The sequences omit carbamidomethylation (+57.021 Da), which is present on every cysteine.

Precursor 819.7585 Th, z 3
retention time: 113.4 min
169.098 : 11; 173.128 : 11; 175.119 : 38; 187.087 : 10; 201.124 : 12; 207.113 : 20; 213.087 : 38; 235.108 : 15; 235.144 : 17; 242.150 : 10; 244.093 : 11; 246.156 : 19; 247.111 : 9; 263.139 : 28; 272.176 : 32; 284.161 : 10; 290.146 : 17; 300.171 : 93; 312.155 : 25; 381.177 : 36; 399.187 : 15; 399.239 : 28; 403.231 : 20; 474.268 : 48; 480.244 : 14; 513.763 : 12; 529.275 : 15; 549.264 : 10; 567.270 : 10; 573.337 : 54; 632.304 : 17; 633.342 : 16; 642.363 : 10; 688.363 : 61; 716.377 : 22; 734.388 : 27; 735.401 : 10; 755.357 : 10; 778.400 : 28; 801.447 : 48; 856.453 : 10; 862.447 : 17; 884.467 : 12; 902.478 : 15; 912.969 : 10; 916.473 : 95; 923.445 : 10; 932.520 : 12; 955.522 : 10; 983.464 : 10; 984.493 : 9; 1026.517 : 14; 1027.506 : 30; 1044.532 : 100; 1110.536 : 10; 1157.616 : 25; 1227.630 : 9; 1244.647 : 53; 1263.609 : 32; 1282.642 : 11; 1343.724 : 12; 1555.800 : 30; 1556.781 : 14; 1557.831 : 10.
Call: LWVYATPAPDVSLQDLDVAIDR, probability 0.99
Mods: none
Chemical formula: C112H173N27O35
Error: -2.1 ppm
Matched intensity: 83%
Observed mass: 2456.254 Da
Matched peaks: y9 (1044.532) | y8 (916.473) | b2 (300.171) | y6 (688.363) | y5 (573.337) | y11 (1244.647) | y4 (474.268) | y7 (801.447) | internal PD (213.087) | y1 (175.119) | internal PAPD (381.177) | a2 (272.176) | y9-NH3 (1027.506) | y14 (1555.800) | b3 (399.239) | internal VY (263.139) | y14^2+ (778.400) | b6 (734.388) | internal PDV (312.155) | y10 (1157.616) | b6-H2O (716.377) | y3 (403.231) | internal YA-CO (207.113) | y16^2+ (862.447) | internal VY-CO (235.144) | y2 (290.146) | b5 (633.342) | internal YA (235.108) | internal PDVS (399.187) | b8 (902.478) | y9-H2O (1026.517) | internal PAPDV (480.244) | b8-H2O (884.467) | internal SL (201.124) | y12 (1343.724) | y9-H2O^2+ (513.763) | internal SL-CO (173.128) | internal PA (169.098) | internal QD (244.093) | b12-H2O (1282.642) | y17^2+ (912.969) | internal LQ (242.150) | y11-NH3 (1227.630)

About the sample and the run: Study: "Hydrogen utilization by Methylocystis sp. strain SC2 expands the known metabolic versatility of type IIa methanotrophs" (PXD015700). Species of origin: Methylocystis hydrogenophila. Recorded for this sample: strain: SC2; material: cells. Peptides were generated by digestion with trypsin. The instrument used was Q Exactive.